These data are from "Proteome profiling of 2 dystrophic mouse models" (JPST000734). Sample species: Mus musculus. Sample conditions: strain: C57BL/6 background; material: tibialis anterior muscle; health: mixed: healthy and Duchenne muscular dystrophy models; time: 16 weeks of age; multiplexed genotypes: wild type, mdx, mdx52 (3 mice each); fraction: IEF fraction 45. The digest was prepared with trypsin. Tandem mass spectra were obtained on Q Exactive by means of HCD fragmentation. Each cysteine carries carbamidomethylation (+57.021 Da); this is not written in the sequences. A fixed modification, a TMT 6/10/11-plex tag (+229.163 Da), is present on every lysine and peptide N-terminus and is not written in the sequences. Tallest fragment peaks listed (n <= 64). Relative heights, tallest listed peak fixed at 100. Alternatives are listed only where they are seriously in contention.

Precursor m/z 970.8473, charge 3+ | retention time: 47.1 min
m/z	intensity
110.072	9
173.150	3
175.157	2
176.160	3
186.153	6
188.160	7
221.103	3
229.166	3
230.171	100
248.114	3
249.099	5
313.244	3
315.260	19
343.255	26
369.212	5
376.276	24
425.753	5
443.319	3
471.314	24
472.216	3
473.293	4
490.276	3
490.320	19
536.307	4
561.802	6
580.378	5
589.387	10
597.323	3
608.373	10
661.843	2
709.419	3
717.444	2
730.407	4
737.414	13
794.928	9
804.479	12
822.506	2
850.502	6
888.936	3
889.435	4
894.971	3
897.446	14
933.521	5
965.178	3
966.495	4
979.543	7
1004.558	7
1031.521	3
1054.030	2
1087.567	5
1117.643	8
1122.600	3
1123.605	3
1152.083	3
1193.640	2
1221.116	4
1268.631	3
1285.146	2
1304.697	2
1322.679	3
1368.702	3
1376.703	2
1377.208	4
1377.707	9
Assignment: IQHELEE(+14.02)AEERADIAESQVNK [toss-up] or LQHELEE(+14.02)AEERADIAESQVNK [toss-up]
I/L variants: identical fragment masses.
Precursor neutral mass: 2909.520 Da
Explained peaks, assuming the first: {"110.072": "imm H", "230.171": "intact tag", "315.260": "a1", "343.255": "b1", "369.212": "b4²⁺", "376.276": "y1", "425.753": "b5²⁺", "443.319": "a2", "471.314": "b2", "472.216": "ERAD internal", "473.293": "y2-NH3", "490.276": "b6²⁺", "490.320": "y2", "561.802": "b7²⁺", "580.378": "a3", "589.387": "y3", "597.323": "b8²⁺", "608.373": "b3", "661.843": "b9²⁺", "709.419": "a4", "717.444": "y4", "730.407": "y11²⁺", "737.414": "b4", "794.928": "y12²⁺", "804.479": "y5", "822.506": "a5", "850.502": "b5", "888.936": "b13-NH3²⁺", "889.435": "b13-NH3²⁺+i", "894.971": "y14²⁺", "897.446": "b13²⁺", "933.521": "y6", "965.178": "precursor-NH3³⁺", "966.495": "y15²⁺", "979.543": "b6", "1004.558": "y7", "1054.030": "b16²⁺", "1087.567": "y17²⁺", "1117.643": "y8", "1122.600": "b7", "1123.605": "b7+i", "1152.083": "y18²⁺", "1193.640": "b8", "1322.679": "b9"}